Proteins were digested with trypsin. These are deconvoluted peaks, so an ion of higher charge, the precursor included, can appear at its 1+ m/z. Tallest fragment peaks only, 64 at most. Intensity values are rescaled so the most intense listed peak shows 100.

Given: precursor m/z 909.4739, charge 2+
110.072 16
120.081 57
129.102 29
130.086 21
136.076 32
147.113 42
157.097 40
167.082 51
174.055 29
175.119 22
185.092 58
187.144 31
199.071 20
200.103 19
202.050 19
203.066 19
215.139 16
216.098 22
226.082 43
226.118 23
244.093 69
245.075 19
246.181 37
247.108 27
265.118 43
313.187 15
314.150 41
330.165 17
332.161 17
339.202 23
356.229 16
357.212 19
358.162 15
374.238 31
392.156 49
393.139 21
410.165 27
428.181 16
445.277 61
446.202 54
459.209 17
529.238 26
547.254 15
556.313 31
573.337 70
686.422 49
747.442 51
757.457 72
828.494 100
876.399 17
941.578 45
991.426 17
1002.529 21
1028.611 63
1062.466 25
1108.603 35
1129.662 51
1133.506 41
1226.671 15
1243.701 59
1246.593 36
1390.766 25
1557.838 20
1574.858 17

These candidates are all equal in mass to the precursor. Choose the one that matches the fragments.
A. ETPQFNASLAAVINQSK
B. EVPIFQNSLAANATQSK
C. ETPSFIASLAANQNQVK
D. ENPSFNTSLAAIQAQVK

D. b and y ions with a match: 1 for A, 1 for B, 3 for C and 16 for D.

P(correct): 99%
What each peak is:
ion	m/z
y8+	828.494
y7+	757.457
y5+	573.337
b2+	244.093
y10+	1028.611
y4+	445.277
y12+	1243.701
PS internal	185.092
F immonium	120.081
NPSF internal	446.202
PS-H2O internal	167.082
y11+	1129.662
y6+	686.422
y9+	941.578
b2-H2O+	226.082
y1+	147.113
PSF-H2O internal	314.150
PS-CO internal	157.097
y2+	246.181
y3+	374.238
y5-NH3+	556.313
y1-H2O+	129.102
b4-H2O+	410.165
y13+	1390.766
a2+	216.098
y1-NH3+	130.086
y15-NH3+	1557.838
y3-NH3+	357.212
QA internal	200.103
y15+	1574.858
PSF internal	332.161
y3-H2O+	356.229
b4+	428.181
PSFNT internal	547.254
y12-NH3+	1226.671
AIQ internal	313.187